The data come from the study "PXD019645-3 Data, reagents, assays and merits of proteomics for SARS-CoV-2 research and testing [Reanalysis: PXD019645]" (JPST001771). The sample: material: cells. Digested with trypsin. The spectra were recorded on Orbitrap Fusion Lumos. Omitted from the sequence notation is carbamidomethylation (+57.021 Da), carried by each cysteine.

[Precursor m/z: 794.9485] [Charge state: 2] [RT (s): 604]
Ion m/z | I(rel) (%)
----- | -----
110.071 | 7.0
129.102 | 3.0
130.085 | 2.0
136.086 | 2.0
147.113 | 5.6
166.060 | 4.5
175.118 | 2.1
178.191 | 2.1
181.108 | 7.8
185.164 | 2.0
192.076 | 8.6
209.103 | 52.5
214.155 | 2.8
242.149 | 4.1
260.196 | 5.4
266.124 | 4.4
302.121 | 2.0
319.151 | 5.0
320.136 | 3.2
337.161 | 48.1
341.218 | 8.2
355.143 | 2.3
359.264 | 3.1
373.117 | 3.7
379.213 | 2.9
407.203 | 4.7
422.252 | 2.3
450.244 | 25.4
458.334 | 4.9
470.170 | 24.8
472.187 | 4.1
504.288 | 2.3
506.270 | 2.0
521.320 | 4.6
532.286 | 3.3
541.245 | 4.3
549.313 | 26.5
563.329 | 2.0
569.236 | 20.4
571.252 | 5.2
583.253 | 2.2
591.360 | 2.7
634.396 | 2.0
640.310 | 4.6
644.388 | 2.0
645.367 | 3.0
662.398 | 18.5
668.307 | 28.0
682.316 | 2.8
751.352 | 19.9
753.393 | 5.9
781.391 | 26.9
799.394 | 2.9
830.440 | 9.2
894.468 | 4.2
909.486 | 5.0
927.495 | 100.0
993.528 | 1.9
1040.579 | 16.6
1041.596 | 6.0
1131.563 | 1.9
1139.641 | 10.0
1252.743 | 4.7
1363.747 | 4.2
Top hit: AHQLVLPPCDVVIK
Conf.: firm, 99%
Other candidates: none close
Molecular formula: C72H121N19O19S
Calculated mass: 1587.8807 Da
Error: +1.1 ppm
Backbone bonds with an ion: 10 of 13
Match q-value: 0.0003
Observed mass: 1587.882 Da
Matched peaks: 110.071 -> imm. H, 129.102 -> y1-18, 130.085 -> y1-17, 147.113 -> y1, 181.108 -> a2, 209.103 -> b2, 214.155 -> int QL-28, 242.149 -> int QL, 260.196 -> y2, 266.124 -> int HQ, 319.151 -> b3-18, 320.136 -> b3-17, 337.161 -> b3, 341.218 -> int QLV, 355.143 -> int PPC, 359.264 -> y3, 373.117 -> int PCD, 422.252 -> a4, 450.244 -> b4, 458.334 -> y4, 470.170 -> int PPCD, 472.187 -> int PCDV, 521.320 -> a5, 532.286 -> b5-17, 549.313 -> b5, 569.236 -> int PPCDV, 571.252 -> int PCDVV, 644.388 -> b6-18, 645.367 -> b6-17, 662.398 -> b6, 668.307 -> int PPCDVV, 830.440 -> y7, 909.486 -> y8-18, 927.495 -> y8, 1040.579 -> y9, 1131.563 -> b10, 1139.641 -> y10